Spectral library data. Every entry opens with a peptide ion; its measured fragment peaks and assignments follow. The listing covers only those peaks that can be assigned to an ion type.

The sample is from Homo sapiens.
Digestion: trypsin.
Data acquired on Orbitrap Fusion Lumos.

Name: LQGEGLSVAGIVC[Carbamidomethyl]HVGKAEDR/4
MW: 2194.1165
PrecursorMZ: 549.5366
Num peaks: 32
143.118 9 GL-28 internal
159.113 5 SV-28 internal
171.113 6 GL internal
175.119 14 y(1)
187.072 6 GE internal
187.108 9 SV internal
242.150 21 b(2)
244.094 5 GEG internal
258.144 5 GLS internal
290.146 10 y(2)
447.562 10 y(12)(3+)
456.244 9 y(8)(2+)
468.209 7 b(5)-17
471.246 7 y(13)(3+)
471.579 7 y(13)(3+) isotope
490.228 8 y(4)
536.255 28 y(9)(2+)
585.790 39 y(10)(2+)
598.319 6 b(6)
642.331 15 y(11)(2+)
667.343 24 b(7)-18
670.844 91 y(12)(2+)
675.344 26 y(6)
685.345 7 b(7)
706.363 100 y(13)(2+)
755.896 14 y(14)(2+)
766.414 8 b(8)-18
774.414 10 y(7)
799.418 18 y(15)(2+)
911.477 15 y(8)
1071.499 14 y(9)
1170.571 6 y(10)
Confidence: almost certain, 99%

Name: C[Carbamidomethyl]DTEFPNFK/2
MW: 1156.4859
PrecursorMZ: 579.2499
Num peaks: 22
120.081 16 immonium F
129.102 30 y(1)-18
130.086 11 y(1)-17
133.043 35 a(1)
147.113 21 y(1)
212.103 14 PN internal
248.071 8 a(2)
276.066 40 b(2)
294.183 24 y(2)
359.104 14 b(3)-18
359.172 16 FPN internal
377.114 22 b(3)
408.229 10 y(3)
488.143 8 b(4)-18
488.256 12 y(4)-17
505.279 100 y(4)
506.160 8 b(4)
570.251 11 precursor-18(2+)
652.348 49 y(5)
781.391 23 y(6)
882.438 38 y(7)
997.470 13 y(8)
Confidence: almost certain, 99%

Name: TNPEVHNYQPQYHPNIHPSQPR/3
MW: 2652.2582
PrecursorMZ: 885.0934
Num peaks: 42
110.072 20 immonium H
199.109 8 PE-28 internal
212.103 7 NP internal
216.099 26 b(2)
226.119 6 QP internal
227.104 24 PE internal
252.110 7 HN internal
272.173 10 y(2)
326.174 21 PEV internal
361.192 7 y(6)(2+)
425.169 6 b(4)-17
442.197 14 b(4)
463.231 5 PEVH internal
523.282 22 y(9)(2+)
541.263 7 b(5)
543.237 12 HNYQ internal
567.287 6 y(5)-17
577.273 7 PEVHN internal
584.317 48 y(5)
591.815 7 y(10)(2+)
678.323 10 b(6)
721.378 24 y(6)
740.343 7 PEVHNY internal
785.903 31 y(13)(2+)
786.402 34 y(13)(2+) isotope
792.366 6 b(7)
813.400 45 y(20)(3+)
834.459 8 y(7)
841.423 14 y(14)-17(2+)
841.920 17 y(14)-17(2+) isotope
879.429 7 precursor-17(3+)
931.457 18 y(15)(2+)
955.438 9 b(8)
988.483 28 y(16)(2+)
1045.560 100 y(9)
1057.015 39 y(17)(2+)
1083.501 14 b(9)
1106.554 11 y(18)(2+)
1107.054 17 y(18)(2+) isotope
1182.614 18 y(10)
1219.590 14 y(20)(2+)
1570.791 21 y(13)
Confidence: almost certain, 99%